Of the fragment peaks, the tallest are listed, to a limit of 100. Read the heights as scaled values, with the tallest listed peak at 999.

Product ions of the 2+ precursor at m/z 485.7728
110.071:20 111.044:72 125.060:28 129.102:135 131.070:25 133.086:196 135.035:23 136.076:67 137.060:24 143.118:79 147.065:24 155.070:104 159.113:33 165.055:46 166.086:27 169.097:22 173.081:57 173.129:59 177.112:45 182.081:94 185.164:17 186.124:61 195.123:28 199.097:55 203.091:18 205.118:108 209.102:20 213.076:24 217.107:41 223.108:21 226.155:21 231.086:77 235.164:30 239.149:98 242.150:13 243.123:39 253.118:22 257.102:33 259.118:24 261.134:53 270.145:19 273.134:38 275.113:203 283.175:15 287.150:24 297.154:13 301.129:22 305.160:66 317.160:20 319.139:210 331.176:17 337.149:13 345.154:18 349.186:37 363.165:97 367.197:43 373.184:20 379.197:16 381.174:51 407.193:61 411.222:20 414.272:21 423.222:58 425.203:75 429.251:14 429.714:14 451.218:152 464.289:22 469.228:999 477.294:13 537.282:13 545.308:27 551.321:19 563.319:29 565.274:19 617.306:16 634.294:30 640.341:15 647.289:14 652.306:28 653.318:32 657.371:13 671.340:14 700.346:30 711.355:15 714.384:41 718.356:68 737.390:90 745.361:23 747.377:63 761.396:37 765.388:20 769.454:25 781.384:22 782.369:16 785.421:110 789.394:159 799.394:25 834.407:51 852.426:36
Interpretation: GKAYSKLGF, 90%
Modifications: none; Elemental formula: C46H71N11O12; Mass error: +2.8 ppm; Intensity explained: 10%; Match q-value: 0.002; Organism: Homo sapiens; Order taken from the database: G1-K2, K6-L7
Interpreted peaks: 166.086 [y1+]; 223.108 [y2+]; 464.289 [y4+]; 551.321 [y5+]; 714.384 [y6+]; 785.421 [y7+]; 186.124 [b2+]; 349.186 [y6-NH3++]; 169.097 [b2-NH3+]; 239.149 [b3-H2O+]; 136.076 [imm Y]

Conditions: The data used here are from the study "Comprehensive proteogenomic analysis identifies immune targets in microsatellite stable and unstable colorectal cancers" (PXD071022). Sampled organism(s): Homo sapiens. The sample: material: primary tumor tissue (colon); clinical group: colorectal adenocarcinoma; extract: HLA class I peptides (W6/32 immunoprecipitation). The peptides were analyzed without enzymatic digestion. Instrument | Orbitrap Ascend.